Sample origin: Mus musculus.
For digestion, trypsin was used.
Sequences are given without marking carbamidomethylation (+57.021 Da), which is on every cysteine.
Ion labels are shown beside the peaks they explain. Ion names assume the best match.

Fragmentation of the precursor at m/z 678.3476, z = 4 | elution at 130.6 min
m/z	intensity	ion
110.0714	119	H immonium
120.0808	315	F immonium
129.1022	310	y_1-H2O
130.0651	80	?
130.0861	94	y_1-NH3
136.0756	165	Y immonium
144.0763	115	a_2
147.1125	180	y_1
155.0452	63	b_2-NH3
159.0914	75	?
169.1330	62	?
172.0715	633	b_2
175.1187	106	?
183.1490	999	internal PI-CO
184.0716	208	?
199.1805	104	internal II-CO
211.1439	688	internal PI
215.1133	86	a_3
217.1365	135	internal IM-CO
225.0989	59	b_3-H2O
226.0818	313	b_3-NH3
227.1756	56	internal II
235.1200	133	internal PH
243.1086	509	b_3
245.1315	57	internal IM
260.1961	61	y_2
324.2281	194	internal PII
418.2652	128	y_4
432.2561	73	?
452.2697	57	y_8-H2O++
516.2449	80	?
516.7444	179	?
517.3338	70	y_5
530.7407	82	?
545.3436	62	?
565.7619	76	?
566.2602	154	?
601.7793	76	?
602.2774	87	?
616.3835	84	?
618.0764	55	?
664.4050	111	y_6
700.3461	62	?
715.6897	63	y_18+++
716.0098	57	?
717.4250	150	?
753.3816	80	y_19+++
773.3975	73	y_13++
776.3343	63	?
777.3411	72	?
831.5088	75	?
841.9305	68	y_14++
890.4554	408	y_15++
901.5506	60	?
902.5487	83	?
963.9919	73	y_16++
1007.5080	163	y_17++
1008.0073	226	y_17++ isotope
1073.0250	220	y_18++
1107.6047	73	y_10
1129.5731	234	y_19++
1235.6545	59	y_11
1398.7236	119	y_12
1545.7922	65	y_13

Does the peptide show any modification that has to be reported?
Negative.

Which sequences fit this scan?
1) NGAPIIMSFPHFYQADEKFVSAIK	secure

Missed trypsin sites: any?
1: after K18.

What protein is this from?
Lysosome membrane protein 2 (Scarb2, O35114), residues 331 to 354.

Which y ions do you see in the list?
y1, y2, y4, y5, y6, y10, y11, y12, y13, y14, y15, y16, y17, y18 and y19.